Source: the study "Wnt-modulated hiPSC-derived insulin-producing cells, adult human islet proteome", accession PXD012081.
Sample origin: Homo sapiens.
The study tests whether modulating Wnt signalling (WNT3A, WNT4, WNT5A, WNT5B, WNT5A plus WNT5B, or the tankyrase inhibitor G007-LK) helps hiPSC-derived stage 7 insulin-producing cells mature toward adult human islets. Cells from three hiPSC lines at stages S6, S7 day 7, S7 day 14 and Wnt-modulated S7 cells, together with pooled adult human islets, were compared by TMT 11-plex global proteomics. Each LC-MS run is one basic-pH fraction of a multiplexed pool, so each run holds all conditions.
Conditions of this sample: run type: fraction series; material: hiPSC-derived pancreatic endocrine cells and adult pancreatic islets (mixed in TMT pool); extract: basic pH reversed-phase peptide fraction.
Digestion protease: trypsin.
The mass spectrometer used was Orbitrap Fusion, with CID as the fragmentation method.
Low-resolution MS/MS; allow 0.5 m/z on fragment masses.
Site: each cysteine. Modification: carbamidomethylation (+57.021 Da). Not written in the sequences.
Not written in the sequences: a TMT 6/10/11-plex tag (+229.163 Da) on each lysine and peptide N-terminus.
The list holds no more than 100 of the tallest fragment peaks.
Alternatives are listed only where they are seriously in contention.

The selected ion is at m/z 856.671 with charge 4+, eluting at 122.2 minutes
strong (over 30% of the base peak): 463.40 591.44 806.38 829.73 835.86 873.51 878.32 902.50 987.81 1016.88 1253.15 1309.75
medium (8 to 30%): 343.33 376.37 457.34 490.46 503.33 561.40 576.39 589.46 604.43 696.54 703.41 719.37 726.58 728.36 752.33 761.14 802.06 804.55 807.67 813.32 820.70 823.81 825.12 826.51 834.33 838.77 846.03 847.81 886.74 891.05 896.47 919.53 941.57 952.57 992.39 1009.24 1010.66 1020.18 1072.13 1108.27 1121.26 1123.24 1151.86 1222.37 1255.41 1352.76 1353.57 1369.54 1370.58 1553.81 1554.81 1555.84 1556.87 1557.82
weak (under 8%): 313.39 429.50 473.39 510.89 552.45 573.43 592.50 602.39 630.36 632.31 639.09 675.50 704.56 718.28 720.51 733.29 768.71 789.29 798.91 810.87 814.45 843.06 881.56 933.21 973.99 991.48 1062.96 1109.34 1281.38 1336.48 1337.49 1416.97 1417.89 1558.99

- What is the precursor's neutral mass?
  The value is 3422.655 Da, the product of (m/z − 1.00728) and 4.

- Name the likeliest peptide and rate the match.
  * ICPQEYTCCTTEMEDKLSQQSK: confident, 99%

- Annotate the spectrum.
  * 1016.88 = b14++
* 1309.75 = b17++
* 591.44 = y3
* 806.38 = y5
* 463.40 = y2
* 1253.15 = b16++
* 826.51 = y10++
* 719.37 = y4
* 891.05 = y11++
* 376.37 = y1
* 813.32 = b11-H2O++
* 761.14 = y9++
* 1353.57 = b18++
* 941.57 = y12++
* 696.54 = y8++
* 1072.13 = y14++
* 503.33 = b2
* 952.57 = b13++
* 919.53 = y6
* 992.39 = y13++ or a6
* 343.33 = b1
* 728.36 = b4
* 886.74 = b12++
* 592.50 = y3 isotope
* 639.09 = y7++
* 720.51 = y4 isotope
* 573.43 = y3-H2O

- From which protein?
  Glypican-6 (GPC6, Q9Y625), residues 59 to 80.